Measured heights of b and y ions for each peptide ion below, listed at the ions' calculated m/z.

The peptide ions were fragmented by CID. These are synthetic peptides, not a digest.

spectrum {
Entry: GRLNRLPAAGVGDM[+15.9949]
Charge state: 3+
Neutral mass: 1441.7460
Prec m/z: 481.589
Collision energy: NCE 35
166.053/6 (y1)
214.130/1 (b2)
221.132/1 (b4²⁺)
281.080/3 (y2)
299.183/1 (b5²⁺)
327.214/1 (b3)
338.102/10 (y3)
355.725/2 (b6²⁺)
404.251/1 (b7²⁺)
437.170/1 (y4)
439.770/7 (b8²⁺)
441.257/1 (b4)
494.192/1 (y5)
503.799/5 (b10²⁺)
553.333/100 (b11²⁺)
558.777/1 (y11²⁺)
565.229/3 (y6)
581.844/13 (b12²⁺)
597.358/1 (b5)
615.319/1 (y12²⁺)
636.266/1 (y7)
639.357/39 (b13²⁺)
693.370/1 (y13²⁺)
710.442/1 (b6)
733.319/1 (y8)
846.403/1 (y9)
}

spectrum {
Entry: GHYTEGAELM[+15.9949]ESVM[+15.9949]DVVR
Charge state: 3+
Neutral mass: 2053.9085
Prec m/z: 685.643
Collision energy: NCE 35
195.088/1 (b2)
230.103/1 (b4²⁺)
274.187/21 (y2)
318.163/5 (y5²⁺)
323.135/2 (b6²⁺)
358.151/4 (b3)
373.256/11 (y3)
411.213/10 (y7²⁺)
423.175/4 (b8²⁺)
459.199/3 (b4)
475.734/9 (y8²⁺)
479.717/22 (b9²⁺)
488.283/29 (y4)
549.252/45 (y9²⁺)
553.235/43 (b10²⁺)
588.241/11 (b5)
605.794/62 (y10²⁺)
617.756/59 (b11²⁺)
635.318/79 (y5)
645.263/18 (b6)
661.272/67 (b12²⁺)
670.315/48 (y11²⁺)
710.806/23 (b13²⁺)
716.300/19 (b7)
734.345/48 (y13²⁺)
734.387/48 (y6)
784.324/25 (b14²⁺)
821.419/54 (y7)
841.837/35 (b15²⁺)
845.342/45 (b8)
849.390/5 (y15²⁺)
891.371/52 (b16²⁺)
930.921/7 (y16²⁺)
940.906/100 (b17²⁺)
950.461/45 (y8)
958.427/27 (b9)
999.451/4 (y17²⁺)
1097.497/16 (y9)
1105.462/10 (b10)
1234.505/4 (b11)
1321.536/1 (b12)
1420.605/1 (b13)
1467.682/1 (y13)
1567.640/1 (b14)
}

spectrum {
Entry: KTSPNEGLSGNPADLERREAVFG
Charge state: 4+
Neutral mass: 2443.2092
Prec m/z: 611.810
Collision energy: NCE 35
223.108/1 (y2)
230.150/2 (b2)
264.642/1 (b5²⁺)
278.824/1 (y7³⁺)
317.182/3 (b3)
322.176/1 (y3)
329.164/5 (b6²⁺)
357.674/4 (b7²⁺)
359.533/1 (y9³⁺)
393.213/2 (y4)
397.875/1 (y10³⁺)
414.217/14 (b8²⁺)
414.235/14 (b4)
417.733/1 (y7²⁺)
421.554/1 (y11³⁺)
453.905/6 (y12³⁺)
457.733/17 (b9²⁺)
482.254/2 (y8²⁺)
486.243/4 (b10²⁺)
491.920/4 (y13³⁺)
510.927/6 (y14³⁺)
522.256/4 (y5)
528.278/5 (b5)
538.796/4 (y9²⁺)
539.938/22 (y15³⁺)
543.265/13 (b11²⁺)
577.632/6 (y16³⁺)
589.627/3 (b17³⁺)
591.791/4 (b12²⁺)
596.309/7 (y10²⁺)
596.639/7 (y17³⁺)
639.654/2 (y18³⁺)
641.661/1 (b18³⁺)
657.320/5 (b6)
677.668/2 (y19³⁺)
678.357/2 (y6)
680.354/31 (y12²⁺)
684.675/1 (b19³⁺)
684.823/1 (b14²⁺)
710.019/3 (y20³⁺)
714.342/14 (b7)
737.376/13 (y13²⁺)
739.029/3 (y21³⁺)
741.365/3 (b15²⁺)
741.377/3 (b21³⁺)
765.887/58 (y14²⁺)
772.712/5 (y22³⁺)
790.400/4 (b22³⁺)
805.886/1 (b16²⁺)
809.403/100 (y15²⁺)
827.426/9 (b8)
834.458/2 (y7)
865.945/14 (y16²⁺)
894.455/11 (y17²⁺)
914.458/1 (b9)
958.977/1 (y18²⁺)
963.501/1 (y8)
971.479/1 (b10)
1026.509/1 (b19²⁺)
1064.525/1 (y20²⁺)
1076.585/1 (y9)
1085.522/1 (b11)
1108.041/1 (y21²⁺)
1158.564/1 (y22²⁺)
1182.575/1 (b12)
1191.612/1 (y10)
}

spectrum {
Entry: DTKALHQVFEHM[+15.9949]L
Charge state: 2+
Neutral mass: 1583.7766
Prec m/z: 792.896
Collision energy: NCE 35
279.137/4 (y2)
345.177/2 (b3)
396.191/2 (y6²⁺)
416.196/21 (y3)
416.214/21 (b4)
447.246/2 (b8²⁺)
460.221/1 (y7²⁺)
529.298/11 (b5)
545.239/6 (y4)
585.292/1 (y9²⁺)
585.301/1 (b10²⁺)
620.811/3 (y10²⁺)
653.831/29 (b11²⁺)
666.357/18 (b6)
684.858/10 (y11²⁺)
692.307/27 (y5)
727.348/79 (b12²⁺)
735.382/100 (y12²⁺)
794.416/1 (b7)
893.484/20 (b8)
919.434/8 (y7)
1040.552/12 (b9)
1056.493/21 (y8)
1169.577/30 (y9)
1169.595/30 (b10)
1240.614/8 (y10)
1306.654/9 (b11)
1368.709/1 (y11)
1453.689/1 (b12)
}

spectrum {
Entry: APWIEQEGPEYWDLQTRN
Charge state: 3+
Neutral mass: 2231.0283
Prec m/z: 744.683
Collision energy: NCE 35
289.162/3 (y2)
316.180/1 (y5²⁺)
355.176/1 (b3)
390.210/9 (y3)
466.733/3 (y7²⁺)
468.261/3 (b4)
518.268/12 (y4)
548.265/2 (y8²⁺)
597.303/5 (b5)
631.352/9 (y5)
661.312/5 (y10²⁺)
689.823/7 (y11²⁺)
725.362/2 (b6)
818.374/3 (y13²⁺)
854.404/6 (b7)
882.895/3 (y14²⁺)
911.426/6 (b8)
932.458/9 (y7)
939.437/2 (y15²⁺)
1008.479/3 (b9)
1032.477/2 (y16²⁺)
1050.495/100 (b17²⁺)
1095.522/2 (y8)
1137.521/10 (b10)
1224.564/1 (y9)
1300.584/7 (b11)
1321.617/1 (y10)
1378.639/1 (y11)
1486.664/1 (b12)
1601.691/1 (b13)
}

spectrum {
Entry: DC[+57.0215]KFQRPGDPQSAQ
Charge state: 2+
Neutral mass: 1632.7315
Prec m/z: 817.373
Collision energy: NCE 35
276.065/1 (b2)
305.146/1 (y3)
404.160/1 (b3)
433.204/1 (y4)
466.724/1 (b7²⁺)
478.233/1 (y9²⁺)
495.235/3 (b8²⁺)
530.257/58 (y5)
542.263/1 (y10²⁺)
551.228/2 (b4)
552.748/1 (b9²⁺)
601.275/1 (b10²⁺)
615.797/1 (y11²⁺)
645.284/1 (y6)
665.304/6 (b11²⁺)
679.287/3 (b5)
679.844/6 (y12²⁺)
702.305/1 (y7)
708.820/5 (b12²⁺)
744.338/26 (b13²⁺)
759.860/44 (y13²⁺)
799.358/28 (y8)
835.388/15 (b6)
932.441/1 (b7)
955.459/9 (y9)
989.462/11 (b8)
1083.518/4 (y10)
1104.489/100 (b9)
1201.542/1 (b10)
1230.586/7 (y11)
1329.600/2 (b11)
1358.681/1 (y12)
1416.632/1 (b12)
1487.670/1 (b13)
}

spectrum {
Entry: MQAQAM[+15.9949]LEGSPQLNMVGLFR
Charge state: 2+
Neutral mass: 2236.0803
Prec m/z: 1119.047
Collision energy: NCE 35
322.187/3 (y2)
331.143/1 (b3)
435.271/3 (y3)
459.202/2 (b4)
492.293/27 (y4)
530.239/3 (b5)
587.824/1 (y10²⁺)
591.361/13 (y5)
631.340/1 (y11²⁺)
677.275/4 (b6)
722.402/15 (y6)
724.372/1 (y13²⁺)
790.359/7 (b7)
836.445/23 (y7)
854.431/1 (y15²⁺)
919.401/17 (b8)
949.529/17 (y8)
953.979/3 (y17²⁺)
976.423/6 (b9)
989.498/11 (y18²⁺)
1053.527/2 (y19²⁺)
1063.455/30 (b10)
1077.587/6 (y9)
1160.507/1 (b11)
1174.640/100 (y10)
1261.672/17 (y11)
1288.566/4 (b12)
1318.694/60 (y12)
1401.650/7 (b13)
1447.736/24 (y13)
1515.693/5 (b14)
1560.820/15 (y14)
1646.734/4 (b15)
1707.856/6 (y15)
1745.802/13 (b16)
1778.893/6 (y16)
1802.823/1 (b17)
1906.951/1 (y17)
1915.907/5 (b18)
1977.989/1 (y18)
}

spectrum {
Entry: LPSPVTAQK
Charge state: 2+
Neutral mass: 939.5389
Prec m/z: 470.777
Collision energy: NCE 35
147.113/1 (y1)
211.144/12 (b2)
224.132/1 (y4²⁺)
273.666/1 (y5²⁺)
275.171/1 (y2)
298.176/9 (b3)
322.192/10 (y6²⁺)
346.208/1 (y3)
365.708/21 (y7²⁺)
395.229/1 (b4)
414.235/100 (y8²⁺)
447.256/8 (y4)
494.297/1 (b5)
546.325/5 (y5)
595.345/1 (b6)
643.377/37 (y6)
666.382/1 (b7)
730.409/34 (y7)
794.441/2 (b8)
827.462/8 (y8)
}

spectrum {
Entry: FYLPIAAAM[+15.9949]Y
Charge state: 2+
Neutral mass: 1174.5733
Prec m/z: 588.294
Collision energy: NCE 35
182.081/3 (y1)
311.139/17 (b2)
329.117/11 (y2)
400.154/69 (y3)
424.223/21 (b3)
471.191/31 (y4)
521.276/2 (b4)
542.228/27 (y5)
634.360/26 (b5)
655.312/1 (y6)
705.397/38 (b6)
752.365/44 (y7)
776.434/100 (b7)
847.471/11 (b8)
865.449/3 (y8)
994.507/9 (b9)
1028.512/1 (y9)
}

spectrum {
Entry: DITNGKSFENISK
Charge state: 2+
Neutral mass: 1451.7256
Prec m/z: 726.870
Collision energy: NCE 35
229.118/5 (b2)
234.145/14 (y2)
315.166/2 (b6²⁺)
330.166/8 (b3)
347.229/5 (y3)
369.195/6 (y6²⁺)
432.217/2 (b8²⁺)
444.209/13 (b4)
461.272/23 (y4)
476.759/1 (y8²⁺)
501.230/12 (b5)
505.269/13 (y9²⁺)
553.759/9 (b10²⁺)
562.291/32 (y10²⁺)
590.314/18 (y5)
610.301/8 (b11²⁺)
612.815/100 (y11²⁺)
629.325/5 (b6)
653.817/10 (b12²⁺)
669.357/71 (y12²⁺)
716.357/13 (b7)
737.383/16 (y6)
824.415/71 (y7)
863.426/7 (b8)
952.510/13 (y8)
992.468/14 (b9)
1009.531/35 (y9)
1106.511/18 (b10)
1123.574/14 (y10)
1219.595/16 (b11)
1224.622/11 (y11)
1306.627/14 (b12)
1337.706/1 (y12)
}